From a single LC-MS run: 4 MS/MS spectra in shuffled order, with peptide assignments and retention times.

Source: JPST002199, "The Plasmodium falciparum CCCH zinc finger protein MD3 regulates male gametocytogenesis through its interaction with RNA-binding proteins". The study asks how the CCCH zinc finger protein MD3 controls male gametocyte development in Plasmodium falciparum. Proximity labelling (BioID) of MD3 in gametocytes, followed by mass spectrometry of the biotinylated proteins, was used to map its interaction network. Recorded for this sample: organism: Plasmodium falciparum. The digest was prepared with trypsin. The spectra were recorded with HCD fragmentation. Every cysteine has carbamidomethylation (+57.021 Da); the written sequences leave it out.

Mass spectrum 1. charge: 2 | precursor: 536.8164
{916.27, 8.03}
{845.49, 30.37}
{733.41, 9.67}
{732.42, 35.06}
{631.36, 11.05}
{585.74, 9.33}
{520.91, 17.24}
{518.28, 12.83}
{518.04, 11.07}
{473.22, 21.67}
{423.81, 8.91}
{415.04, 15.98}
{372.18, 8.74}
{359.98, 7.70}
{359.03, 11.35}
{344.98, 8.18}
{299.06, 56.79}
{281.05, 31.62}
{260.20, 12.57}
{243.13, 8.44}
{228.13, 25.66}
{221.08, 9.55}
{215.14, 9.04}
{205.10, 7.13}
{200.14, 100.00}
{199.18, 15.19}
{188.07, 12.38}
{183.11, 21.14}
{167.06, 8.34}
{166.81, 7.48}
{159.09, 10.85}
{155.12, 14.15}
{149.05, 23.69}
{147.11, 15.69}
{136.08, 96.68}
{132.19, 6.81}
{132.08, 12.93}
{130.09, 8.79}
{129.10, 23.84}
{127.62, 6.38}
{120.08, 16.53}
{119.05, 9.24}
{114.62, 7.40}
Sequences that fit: {"NLITIEEIK": "99%"}
Fragment assignments: 147.11 is y1, 260.20 is y2, 518.28 is y4, 631.36 is y5, 732.42 is y6, 845.49 is y7, 228.13 is b2, 129.10 is y1-H2O, 130.09 is y1-NH3, 200.14 is a2, 372.18 is int. IEE, 473.22 is int. TIEE
Retention time: 33.7 min

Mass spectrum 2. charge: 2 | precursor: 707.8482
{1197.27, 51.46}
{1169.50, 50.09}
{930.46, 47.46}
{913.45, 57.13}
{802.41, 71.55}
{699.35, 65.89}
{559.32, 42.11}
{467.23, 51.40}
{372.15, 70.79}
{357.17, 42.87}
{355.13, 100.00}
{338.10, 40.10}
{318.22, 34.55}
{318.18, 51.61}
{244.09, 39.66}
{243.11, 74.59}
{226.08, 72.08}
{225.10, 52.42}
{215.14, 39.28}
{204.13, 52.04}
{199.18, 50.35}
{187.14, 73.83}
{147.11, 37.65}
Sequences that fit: {"QNEIQNEIQNGK": "99%"}
Fragment assignments: 147.11 is y1, 204.13 is y2, 318.18 is y3, 559.32 is y5, 802.41 is y7, 930.46 is y8, 243.11 is b2, 372.15 is b3, 913.45 is y8-NH3, 225.10 is b2-H2O, 226.08 is b2-NH3, 355.13 is b3-NH3, 467.23 is b4-H2O, 699.35 is precursor-NH3^2, 244.09 is int. NE
Retention time: 20.5 min

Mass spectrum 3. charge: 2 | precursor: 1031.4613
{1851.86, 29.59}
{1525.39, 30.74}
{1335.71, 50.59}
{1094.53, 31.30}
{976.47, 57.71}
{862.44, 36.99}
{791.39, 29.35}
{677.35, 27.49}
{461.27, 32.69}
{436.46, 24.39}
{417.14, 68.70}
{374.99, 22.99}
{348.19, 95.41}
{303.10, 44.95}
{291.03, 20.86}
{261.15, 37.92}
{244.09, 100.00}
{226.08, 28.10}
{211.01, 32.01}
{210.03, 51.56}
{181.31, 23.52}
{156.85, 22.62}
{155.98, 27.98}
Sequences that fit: {"[+42.0106]-MENLNNDNVNANTDISNK": "99%"}
Fragment assignments: 261.15 is y2, 348.19 is y3, 461.27 is y4, 677.35 is y6, 791.39 is y7, 862.44 is y8, 976.47 is y9, 303.10 is b2, 417.14 is b3, 226.08 is int. EN-H2O, 244.09 is int. EN
Retention time: 27.8 min

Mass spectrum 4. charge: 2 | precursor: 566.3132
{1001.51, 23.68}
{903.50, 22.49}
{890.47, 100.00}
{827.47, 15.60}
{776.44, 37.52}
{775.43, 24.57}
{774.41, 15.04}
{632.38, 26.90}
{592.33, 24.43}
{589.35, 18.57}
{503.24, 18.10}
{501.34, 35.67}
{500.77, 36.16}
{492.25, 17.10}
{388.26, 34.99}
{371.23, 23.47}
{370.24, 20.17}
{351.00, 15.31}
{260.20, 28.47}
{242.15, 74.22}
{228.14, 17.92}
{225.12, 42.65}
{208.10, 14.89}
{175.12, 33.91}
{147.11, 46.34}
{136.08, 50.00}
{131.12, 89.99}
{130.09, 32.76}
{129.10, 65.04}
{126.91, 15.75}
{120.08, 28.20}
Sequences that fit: {"IQNGSMIQLK": "99%"}
Fragment assignments: 147.11 is y1, 260.20 is y2, 388.26 is y3, 501.34 is y4, 632.38 is y5, 776.44 is y7, 890.47 is y8, 242.15 is b2, 129.10 is y1-H2O, 130.09 is y1-NH3, 370.24 is y3-H2O, 371.23 is y3-NH3, 1001.51 is y9-NH3, 500.77 is y9-H2O^2, 225.12 is b2-NH3
Retention time: 26.5 min